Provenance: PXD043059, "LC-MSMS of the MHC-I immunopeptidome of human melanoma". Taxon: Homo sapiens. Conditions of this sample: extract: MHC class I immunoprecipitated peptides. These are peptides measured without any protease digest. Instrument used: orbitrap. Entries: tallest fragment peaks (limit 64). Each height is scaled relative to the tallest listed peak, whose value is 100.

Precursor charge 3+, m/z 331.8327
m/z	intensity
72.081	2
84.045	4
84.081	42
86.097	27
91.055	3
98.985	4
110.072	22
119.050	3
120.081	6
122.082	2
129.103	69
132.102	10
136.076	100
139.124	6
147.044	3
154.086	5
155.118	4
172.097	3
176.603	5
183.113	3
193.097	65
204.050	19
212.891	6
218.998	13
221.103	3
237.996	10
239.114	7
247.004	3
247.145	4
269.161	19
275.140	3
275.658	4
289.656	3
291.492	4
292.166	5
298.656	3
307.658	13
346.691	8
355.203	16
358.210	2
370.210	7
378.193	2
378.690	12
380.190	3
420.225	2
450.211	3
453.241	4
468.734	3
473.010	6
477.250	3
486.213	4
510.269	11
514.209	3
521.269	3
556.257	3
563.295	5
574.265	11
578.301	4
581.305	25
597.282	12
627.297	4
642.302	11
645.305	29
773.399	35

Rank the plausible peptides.
GYKAGM[Oxidation]THI
Certainty: high

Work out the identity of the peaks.
132.102  y1
269.161  y2
370.210  y3
574.265  y5
645.305  y6
773.399  y7
468.734  y8(2+)
420.225  b4
477.250  b5
176.603  y3-18(2+)
510.269  y5-64
556.257  y5-18
581.305  y6-64
627.297  y6-18
378.690  y7-17(2+)
193.097  a2
221.103  int. TH-18
239.114  int. TH
292.166  int. YK
84.081  K-17 immonium
86.097  L/I immonium
110.072  H immonium
136.076  Y immonium

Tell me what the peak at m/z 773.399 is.
Peak m/z 773.399 -> y7: the last 7 residues (KAGMTHI), charge 1+.

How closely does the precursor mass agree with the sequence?
That is an error of +1.3 ppm, since the calculated m/z is 331.8323.

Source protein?
Large ribosomal subunit protein uL3 (RPL3, P39023), residues 48 to 56.